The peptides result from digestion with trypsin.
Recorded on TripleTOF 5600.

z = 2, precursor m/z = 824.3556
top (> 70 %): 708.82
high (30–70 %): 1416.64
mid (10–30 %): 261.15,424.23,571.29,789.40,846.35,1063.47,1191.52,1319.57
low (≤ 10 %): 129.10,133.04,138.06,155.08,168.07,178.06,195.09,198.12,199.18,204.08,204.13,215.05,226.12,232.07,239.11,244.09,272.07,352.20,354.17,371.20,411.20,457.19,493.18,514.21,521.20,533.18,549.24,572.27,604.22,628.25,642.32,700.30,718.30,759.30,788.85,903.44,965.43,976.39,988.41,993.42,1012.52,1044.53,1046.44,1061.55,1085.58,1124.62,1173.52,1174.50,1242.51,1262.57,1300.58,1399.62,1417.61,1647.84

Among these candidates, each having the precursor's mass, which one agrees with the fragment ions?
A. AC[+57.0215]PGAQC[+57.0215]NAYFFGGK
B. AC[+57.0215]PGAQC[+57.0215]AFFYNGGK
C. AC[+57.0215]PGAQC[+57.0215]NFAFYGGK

Final answer: C, AC[+57.0215]PGAQC[+57.0215]NFAFYGGK.

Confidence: 99%
Fragment matches:
204.13  y2 +GK
261.15  y3 +G
424.23  y4 +Y
571.29  y5 +F
642.32  y6 +A
789.40  y7 +F
903.44  y8 +N
1063.47  y9 +C[+57.0215]
1191.52  y10 +Q
1262.57  y11 +A
1319.57  y12 +G
1416.64  y13 +P
708.82  y13++
788.85  y14++ +C[+57.0215]
232.07  b2 +AC[+57.0215]
457.19  b5 +PGA
129.10  y1-H2O
1046.44  y9-NH3
1174.50  y10-NH3
1399.62  y13-NH3
700.30  y13-NH3++
204.08  a2
155.08  PG internal
226.12  PGA internal
514.21  PGAQC[+57.0215] internal
628.25  PGAQC[+57.0215]N internal
133.04  imm C(cam)